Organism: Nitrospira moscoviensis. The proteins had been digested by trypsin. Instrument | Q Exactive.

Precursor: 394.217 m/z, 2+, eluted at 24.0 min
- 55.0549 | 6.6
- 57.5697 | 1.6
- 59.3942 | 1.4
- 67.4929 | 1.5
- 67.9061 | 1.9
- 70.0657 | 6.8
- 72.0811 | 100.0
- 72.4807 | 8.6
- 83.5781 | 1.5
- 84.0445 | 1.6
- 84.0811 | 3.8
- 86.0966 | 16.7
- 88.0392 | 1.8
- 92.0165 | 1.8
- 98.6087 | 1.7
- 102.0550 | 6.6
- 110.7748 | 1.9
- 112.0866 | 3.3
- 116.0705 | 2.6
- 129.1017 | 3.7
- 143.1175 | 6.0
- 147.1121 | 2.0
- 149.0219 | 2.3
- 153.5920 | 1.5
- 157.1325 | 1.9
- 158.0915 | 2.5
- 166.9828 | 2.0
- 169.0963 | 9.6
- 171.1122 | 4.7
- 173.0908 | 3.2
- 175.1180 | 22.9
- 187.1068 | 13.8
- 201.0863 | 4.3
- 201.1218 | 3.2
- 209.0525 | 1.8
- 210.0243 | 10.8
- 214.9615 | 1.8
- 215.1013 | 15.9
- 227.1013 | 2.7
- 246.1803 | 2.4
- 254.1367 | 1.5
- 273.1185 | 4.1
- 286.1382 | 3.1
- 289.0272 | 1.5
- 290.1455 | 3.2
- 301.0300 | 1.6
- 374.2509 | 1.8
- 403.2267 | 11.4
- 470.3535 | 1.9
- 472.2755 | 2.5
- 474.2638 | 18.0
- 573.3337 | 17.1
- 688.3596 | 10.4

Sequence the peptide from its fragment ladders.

Neutral mass 786.419 Da (precursor m/z 394.217, 2+).

y ions read from the C-terminal end; the starting point is water plus a proton (19.018):
y1 175.1180: +156.1002 = R
y2 290.1455: +115.0275 = D
y3 403.2267: +113.0812 = L/I
y4 474.2638: +71.0371 = A
y5 573.3337: +99.0699 = V
y6 688.3596: +115.0259 = D
The gap from the last y ion to the whole peptide (MH+) is 99.07, which corresponds to V

So the match is VDVALDR, and its mass works out to 786.424 Da. The mass differences alone cannot distinguish L from I.

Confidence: confident, 99%
Matched peaks:
mz,ion
175.1180,y1
290.1455,y2
403.2267,y3
474.2638,y4
573.3337,y5
688.3596,y6
215.1013,b2
158.0915,y1-NH3
273.1185,y2-NH3
187.1068,a2
143.1175,int. VA-CO
171.1122,int. VA
286.1382,int. DVA
72.0811,Imm-V
86.0966,Imm-L/I
88.0392,Imm-D
112.0866,Imm-R-NH3